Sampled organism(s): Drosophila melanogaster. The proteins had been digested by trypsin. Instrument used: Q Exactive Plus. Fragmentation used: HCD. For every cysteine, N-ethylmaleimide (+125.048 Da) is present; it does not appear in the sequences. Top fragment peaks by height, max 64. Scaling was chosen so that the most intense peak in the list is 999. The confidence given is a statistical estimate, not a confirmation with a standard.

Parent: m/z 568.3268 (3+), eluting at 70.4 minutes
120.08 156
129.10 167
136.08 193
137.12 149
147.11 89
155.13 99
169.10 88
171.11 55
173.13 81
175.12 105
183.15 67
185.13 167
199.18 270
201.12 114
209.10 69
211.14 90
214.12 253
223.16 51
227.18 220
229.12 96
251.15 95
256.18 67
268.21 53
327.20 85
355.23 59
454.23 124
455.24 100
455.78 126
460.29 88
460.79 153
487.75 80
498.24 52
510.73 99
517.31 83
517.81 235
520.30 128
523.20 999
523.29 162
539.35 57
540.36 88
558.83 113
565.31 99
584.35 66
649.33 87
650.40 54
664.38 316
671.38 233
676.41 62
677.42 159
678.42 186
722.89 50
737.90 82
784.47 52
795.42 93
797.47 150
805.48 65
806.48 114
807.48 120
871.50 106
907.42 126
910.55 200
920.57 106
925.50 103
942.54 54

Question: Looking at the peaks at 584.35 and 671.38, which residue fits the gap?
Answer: Difference 87.03, in line with serine (S) (residue mass 87.03).

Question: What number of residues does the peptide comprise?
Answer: 16 residues in total.

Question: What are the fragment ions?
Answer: {"y1 +K[Label:13C(6)15N(2)]": 155.13, "y2 +I": 268.21, "y5 +STQ": 584.35, "y6 +S": 671.38, "y7 +L": 784.47, "y8 +S": 871.50, "y9 +A": 942.54, "y10++ +P": 520.30, "b5": 565.31, "b6 +V": 664.38, "y1-H2O": 137.12}

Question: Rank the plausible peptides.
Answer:
* K[Label:13C(6)15N(2)]EEVAVPASLSSTQIK[Label:13C(6)15N(2)] 99%

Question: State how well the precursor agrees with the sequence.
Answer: From the calculated m/z, 568.3234, an error of +6.0 ppm follows.

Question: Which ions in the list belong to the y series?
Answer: y1, y2, y5, y6, y7, y8, y9 and y10.